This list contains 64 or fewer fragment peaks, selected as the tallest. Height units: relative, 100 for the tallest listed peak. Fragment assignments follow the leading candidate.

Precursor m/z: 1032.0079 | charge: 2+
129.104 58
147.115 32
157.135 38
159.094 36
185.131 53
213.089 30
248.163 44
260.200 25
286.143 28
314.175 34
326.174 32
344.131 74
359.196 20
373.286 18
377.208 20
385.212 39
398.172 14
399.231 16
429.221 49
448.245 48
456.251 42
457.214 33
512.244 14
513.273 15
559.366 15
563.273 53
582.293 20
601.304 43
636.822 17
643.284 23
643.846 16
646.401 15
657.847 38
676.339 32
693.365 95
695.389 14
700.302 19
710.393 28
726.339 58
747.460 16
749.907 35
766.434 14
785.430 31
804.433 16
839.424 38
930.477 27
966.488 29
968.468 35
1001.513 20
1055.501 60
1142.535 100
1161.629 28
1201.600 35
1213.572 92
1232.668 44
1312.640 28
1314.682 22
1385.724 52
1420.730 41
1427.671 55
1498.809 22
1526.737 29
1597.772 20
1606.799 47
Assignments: 147.115 y1 | 260.200 y2 | 373.286 y3 | 559.366 y4 | 646.401 y5 | 1161.629 y10 | 1232.668 y11 | 1420.730 y13 | 1606.799 y15 | 966.488 y18^2+ | 344.131 b3 | 457.214 b4 | 643.284 b6 | 700.302 b7 | 129.104 y1-H2O | 429.221 a4 | 286.143 internal DIG | 326.174 internal PDI | 512.244 internal PDIGE | 159.094 imm(W)
Proposed sequence: MPDIGEGMAEGDITSWLIK
Probability correct: 0.99
Other possibilities: none
Mods: none; Chemical formula: C90H143N21O30S2; Calculated mass: 2061.9751 Da; Mass error: +12.7 ppm; Share of listed intensity explained: 30%; Order taken from the database: P2-D3, G5-E6, E10-T14
Probable second peptide in the scan: AIEAAGYKPGQDIAIAVDVASSELYDAETK/3 at m/z 1032.53, with 185.131 b2 | 248.163 y2 | 314.175 b3 | 377.208 y3 | 385.212 b4 | 448.245 y4 | 456.251 b5 | 513.273 b6 | 563.273 y5 | 676.339 b7 | 726.339 y6 | 804.433 b8 | 839.424 y7 | 968.468 y8 | 1055.501 y9 | 1142.535 y10 | 1201.600 b12 | 1213.572 y11 | 1312.640 y12 | 1314.682 b13 | 1385.724 b14 | 1427.671 y13 | 1498.809 b15 | 1526.737 y14 | 1597.772 y15

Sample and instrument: Sample conditions: material: bacterial cells; medium: meat simulation medium; time: exponential growth phase. Digestion enzyme: trypsin. Fragmentation: HCD; instrument: Q Exactive HF-X.